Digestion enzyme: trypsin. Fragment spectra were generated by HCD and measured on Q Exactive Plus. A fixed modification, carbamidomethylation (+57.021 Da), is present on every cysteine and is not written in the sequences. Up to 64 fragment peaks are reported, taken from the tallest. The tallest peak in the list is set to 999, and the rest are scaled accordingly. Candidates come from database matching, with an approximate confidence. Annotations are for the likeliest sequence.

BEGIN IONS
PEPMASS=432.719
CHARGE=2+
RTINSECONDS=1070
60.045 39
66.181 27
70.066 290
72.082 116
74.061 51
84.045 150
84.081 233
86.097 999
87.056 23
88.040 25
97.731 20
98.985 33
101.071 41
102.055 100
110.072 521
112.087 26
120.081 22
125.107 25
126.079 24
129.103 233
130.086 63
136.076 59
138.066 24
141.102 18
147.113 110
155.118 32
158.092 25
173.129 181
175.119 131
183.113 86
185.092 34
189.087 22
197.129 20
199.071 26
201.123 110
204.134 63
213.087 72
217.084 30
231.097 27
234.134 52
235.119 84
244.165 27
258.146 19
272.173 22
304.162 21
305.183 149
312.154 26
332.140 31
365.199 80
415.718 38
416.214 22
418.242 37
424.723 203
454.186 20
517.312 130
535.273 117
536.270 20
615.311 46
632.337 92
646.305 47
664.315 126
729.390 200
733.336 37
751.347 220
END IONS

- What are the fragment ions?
  - 147.113: y1+
- 204.134: y2+
- 305.183: y3+
- 535.273: y5+
- 664.315: y6+
- 751.347: y7+
- 201.123: b2+
- 129.103: y1-H2O+
- 130.086: y1-NH3+
- 416.214: y4-H2O+
- 646.305: y6-H2O+
- 733.336: y7-H2O+
- 183.113: b2-H2O+
- 312.154: b3-H2O+
- 173.129: a2+
- 60.045: imm. S
- 74.061: imm. T
- 84.045: imm. E-H2O
- 84.081: imm. K-NH3
- 86.097: imm. L/I
- 102.055: imm. E

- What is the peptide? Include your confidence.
  1) LSETETGK	99%